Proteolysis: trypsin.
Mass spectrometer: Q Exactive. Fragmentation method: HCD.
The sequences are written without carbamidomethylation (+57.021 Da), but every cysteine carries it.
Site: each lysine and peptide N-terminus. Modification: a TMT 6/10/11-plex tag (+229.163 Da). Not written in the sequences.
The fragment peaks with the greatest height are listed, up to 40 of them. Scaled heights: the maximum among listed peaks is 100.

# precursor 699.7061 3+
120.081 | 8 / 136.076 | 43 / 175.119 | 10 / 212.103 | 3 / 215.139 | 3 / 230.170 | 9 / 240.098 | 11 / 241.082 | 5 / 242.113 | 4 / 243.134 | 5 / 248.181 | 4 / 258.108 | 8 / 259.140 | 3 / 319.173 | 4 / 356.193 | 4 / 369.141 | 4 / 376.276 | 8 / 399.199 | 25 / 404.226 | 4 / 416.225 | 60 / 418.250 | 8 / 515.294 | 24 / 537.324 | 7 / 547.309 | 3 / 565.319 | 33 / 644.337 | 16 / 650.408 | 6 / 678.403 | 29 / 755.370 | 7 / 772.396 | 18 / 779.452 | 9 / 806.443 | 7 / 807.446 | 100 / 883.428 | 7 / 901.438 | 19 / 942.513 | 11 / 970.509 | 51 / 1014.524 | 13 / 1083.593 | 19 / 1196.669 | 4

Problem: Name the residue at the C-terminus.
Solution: Arginine, symbol R.

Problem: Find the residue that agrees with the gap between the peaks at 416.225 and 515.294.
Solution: The spacing comes out at 99.069. That corresponds to valine (V), residue mass 99.068.

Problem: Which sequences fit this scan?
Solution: TSFIQ[Deamidated]YLLEQEVPGSR (confident, 99%)

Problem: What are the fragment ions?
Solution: 175.119 = y1 | 319.173 = y3 | 416.225 = y4 | 515.294 = y5 | 644.337 = y6 | 772.396 = y7 | 901.438 = y8 | 1014.524 = y9 | 418.250 = b2 | 565.319 = b3 | 678.403 = b4 | 807.446 = b5 | 970.509 = b6 | 1083.593 = b7 | 1196.669 = b8 | 399.199 = y4-NH3 | 755.370 = y7-NH3 | 883.428 = y8-H2O | 547.309 = b3-H2O | 537.324 = a3 | 650.408 = a4 | 779.452 = a5 | 942.513 = a6 | 215.139 = int IQ[Deamidated]-CO | 240.098 = int EQ-H2O | 242.113 = int PGS | 243.134 = int IQ[Deamidated] | 258.108 = int EQ | 120.081 = Imm-F | 136.076 = Imm-Y | 230.170 = tag ion

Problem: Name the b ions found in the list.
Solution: b2, b3, b4, b5, b6, b7 and b8.